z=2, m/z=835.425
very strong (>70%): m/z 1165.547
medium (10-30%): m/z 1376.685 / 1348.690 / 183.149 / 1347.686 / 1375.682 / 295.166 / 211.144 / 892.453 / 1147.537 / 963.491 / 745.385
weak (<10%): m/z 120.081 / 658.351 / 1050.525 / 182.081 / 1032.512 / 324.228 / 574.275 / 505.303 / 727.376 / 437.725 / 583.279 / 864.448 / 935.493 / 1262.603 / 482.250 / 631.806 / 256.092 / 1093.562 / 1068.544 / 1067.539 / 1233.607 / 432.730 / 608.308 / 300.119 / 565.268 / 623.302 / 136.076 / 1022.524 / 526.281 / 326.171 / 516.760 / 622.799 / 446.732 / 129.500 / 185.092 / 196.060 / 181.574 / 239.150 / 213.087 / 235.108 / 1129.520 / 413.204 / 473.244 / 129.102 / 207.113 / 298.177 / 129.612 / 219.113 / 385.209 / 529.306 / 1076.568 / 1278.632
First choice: VRTATESFASDPILY (prob. 99%)
Modified residues: none
Elemental formula: C75H116N18O25
Monoisotopic mass: 1668.8359 Da
Matched intensity: 88%
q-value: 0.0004
Protein match: Pyruvate kinase PKM (PKM, P14618)
Protein's organism: Homo sapiens
Neutral mass: 1668.835 Da
Annotated peaks: 182.081 y1; 295.166 y2; 505.303 y4; 529.306 b5; 658.351 b6; 745.385 b7; 892.453 b8; 446.732 b8^2+; 963.491 b9; 482.250 b9^2+; 1050.525 b10; 1165.547 b11; 583.279 b11^2+; 1262.603 b12; 631.806 b12^2+; 1375.682 b13; 239.150 b2-NH3; 727.376 b7-H2O; 437.725 b8-H2O^2+; 473.244 b9-H2O^2+; 1032.512 b10-H2O; 516.760 b10-H2O^2+; 1147.537 b11-H2O; 574.275 b11-H2O^2+; 622.799 b12-H2O^2+; 935.493 a9; 1022.524 a10; 1347.686 a13; 183.149 int. PI-CO; 185.092 int. DP-CO; 207.113 int. SF-CO; 211.144 int. PI; 213.087 int. DP; 219.113 int. FA; 235.108 int. SF; 300.119 int. SDP; 324.228 int. PIL; 326.171 int. DPI; 413.204 int. SDPI; 120.081 imm(F); 136.076 imm(Y); 623.302 b12-H2O^2+ isotope; 1348.690 a13 isotope; 1376.685 b13 isotope

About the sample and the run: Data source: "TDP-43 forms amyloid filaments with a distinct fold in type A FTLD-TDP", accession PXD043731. organism=Homo sapiens. Cleavage enzyme: chymotrypsin. Instrument: Orbitrap Eclipse; fragmentation: HCD.